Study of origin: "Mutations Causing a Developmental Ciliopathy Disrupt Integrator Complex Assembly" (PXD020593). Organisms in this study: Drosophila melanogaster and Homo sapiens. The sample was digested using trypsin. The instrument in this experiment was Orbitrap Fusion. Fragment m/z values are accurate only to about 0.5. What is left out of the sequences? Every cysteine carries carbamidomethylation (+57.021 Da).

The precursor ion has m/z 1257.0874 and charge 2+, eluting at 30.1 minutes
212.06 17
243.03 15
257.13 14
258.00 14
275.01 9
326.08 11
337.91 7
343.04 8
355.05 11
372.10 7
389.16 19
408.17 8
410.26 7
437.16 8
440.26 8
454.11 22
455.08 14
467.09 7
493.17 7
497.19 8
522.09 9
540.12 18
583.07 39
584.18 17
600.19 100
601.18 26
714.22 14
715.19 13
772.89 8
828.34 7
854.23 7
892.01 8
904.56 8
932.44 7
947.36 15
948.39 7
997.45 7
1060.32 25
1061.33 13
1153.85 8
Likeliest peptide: EAMAHPYFLPIVNGQMNPNNQQ (prob. 90%)
Modifications: none; Precursor mass error: -1.0 ppm; Backbone bonds with an ion: 7 of 21; From protein: Casein kinase II subunit alpha (CkIIalpha, P08181); Taxon: Drosophila melanogaster
Annotation:
212.06 17 none
243.03 15 none
257.13 14 y2-H2O+
258.00 14 y2-NH3+
275.01 9 y2+
326.08 11 none
337.91 7 none
343.04 8 none
355.05 11 none
372.10 7 y3-NH3+
389.16 19 y3+
408.17 8 none
410.26 7 none
437.16 8 none
440.26 8 none
454.11 22 none
455.08 14 none
467.09 7 none
493.17 7 none
497.19 8 none
522.09 9 b5-H2O+
540.12 18 b5+
583.07 39 y5-NH3+
584.18 17 y5-NH3+ isotope
600.19 100 y5+
601.18 26 y5+ isotope
714.22 14 y6+
715.19 13 none
772.89 8 none
828.34 7 y7-NH3+
854.23 7 none
892.01 8 none
904.56 8 none
932.44 7 none
947.36 15 b8+
948.39 7 b8+ isotope
997.45 7 none
1060.32 25 b9+
1061.33 13 b9+ isotope
1153.85 8 none